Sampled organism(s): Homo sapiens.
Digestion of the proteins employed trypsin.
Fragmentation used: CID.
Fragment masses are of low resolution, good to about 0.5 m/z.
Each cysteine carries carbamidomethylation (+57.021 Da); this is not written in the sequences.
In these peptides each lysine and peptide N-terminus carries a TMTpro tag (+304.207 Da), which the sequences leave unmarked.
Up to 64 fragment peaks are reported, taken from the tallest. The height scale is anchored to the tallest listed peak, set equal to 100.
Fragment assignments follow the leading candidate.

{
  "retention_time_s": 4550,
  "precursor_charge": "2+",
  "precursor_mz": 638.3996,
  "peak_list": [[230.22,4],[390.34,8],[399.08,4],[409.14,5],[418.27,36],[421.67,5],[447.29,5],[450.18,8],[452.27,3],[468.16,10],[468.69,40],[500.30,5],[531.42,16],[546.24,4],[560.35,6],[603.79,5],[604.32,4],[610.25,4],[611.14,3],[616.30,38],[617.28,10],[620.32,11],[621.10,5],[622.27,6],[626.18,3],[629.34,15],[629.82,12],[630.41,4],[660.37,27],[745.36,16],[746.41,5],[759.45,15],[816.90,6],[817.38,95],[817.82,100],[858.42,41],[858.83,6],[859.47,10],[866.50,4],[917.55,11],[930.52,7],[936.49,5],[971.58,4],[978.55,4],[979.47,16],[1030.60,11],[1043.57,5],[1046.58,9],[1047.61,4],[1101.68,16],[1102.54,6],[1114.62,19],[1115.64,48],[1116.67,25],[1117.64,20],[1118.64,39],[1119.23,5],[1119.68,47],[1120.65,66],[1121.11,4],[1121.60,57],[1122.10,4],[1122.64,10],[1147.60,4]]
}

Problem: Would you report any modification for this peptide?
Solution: No, none.

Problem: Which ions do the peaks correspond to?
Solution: 390.34: a1+ | 418.27: b1+ | 500.30: y5-NH3+ | 531.42: b2+ | 616.30: y6+ | 617.28: y6+ 13C | 629.34: prec-H2O++ | 660.37: b3+ | 745.36: y7+ | 746.41: y7+ 13C | 759.45: b4+ | 858.42: y8+ | 917.55: b6+ | 1030.60: b7+ | 1101.68: b8+ | 1102.54: b8+ 13C

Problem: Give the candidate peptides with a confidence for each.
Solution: {"LIEVTGLAR": "99%"}

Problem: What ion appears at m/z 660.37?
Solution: Assignment for m/z 660.37: b3+, i.e. the first 3 residues (LIE), charge 1+.